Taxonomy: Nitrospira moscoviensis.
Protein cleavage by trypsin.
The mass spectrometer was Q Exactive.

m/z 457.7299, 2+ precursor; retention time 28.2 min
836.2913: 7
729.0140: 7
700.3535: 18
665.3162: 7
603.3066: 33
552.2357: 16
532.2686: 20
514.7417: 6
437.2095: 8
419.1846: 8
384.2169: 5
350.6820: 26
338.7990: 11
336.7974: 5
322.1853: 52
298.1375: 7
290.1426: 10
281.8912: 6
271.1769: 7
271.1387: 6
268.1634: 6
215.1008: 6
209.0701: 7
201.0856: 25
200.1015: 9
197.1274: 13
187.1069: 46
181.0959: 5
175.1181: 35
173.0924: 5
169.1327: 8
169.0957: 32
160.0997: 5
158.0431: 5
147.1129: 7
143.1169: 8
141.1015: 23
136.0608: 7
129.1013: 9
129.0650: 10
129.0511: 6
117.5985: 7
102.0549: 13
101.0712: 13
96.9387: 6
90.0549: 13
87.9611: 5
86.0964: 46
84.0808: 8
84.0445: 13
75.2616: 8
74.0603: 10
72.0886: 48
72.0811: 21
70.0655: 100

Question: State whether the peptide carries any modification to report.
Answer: Negative.

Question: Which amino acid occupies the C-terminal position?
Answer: R, arginine.

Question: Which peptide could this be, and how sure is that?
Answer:
1. DVPAIEDR: 0.99

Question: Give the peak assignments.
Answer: 70.0655 imm(P), 72.0811 imm(V), 84.0445 imm(E-H2O), 86.0964 imm(L/I), 102.0549 imm(E), 141.1015 internal PA-CO, 169.0957 internal PA, 169.1327 internal VP-CO, 175.1181 y1, 187.1069 a2, 197.1274 internal VP, 215.1008 b2, 268.1634 internal VPA, 290.1426 y2, 350.6820 y6++, 419.1846 y3, 532.2686 y4, 603.3066 y5, 700.3535 y6

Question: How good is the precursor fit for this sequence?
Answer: The calculated m/z is 457.7325, so the error is -5.7 ppm.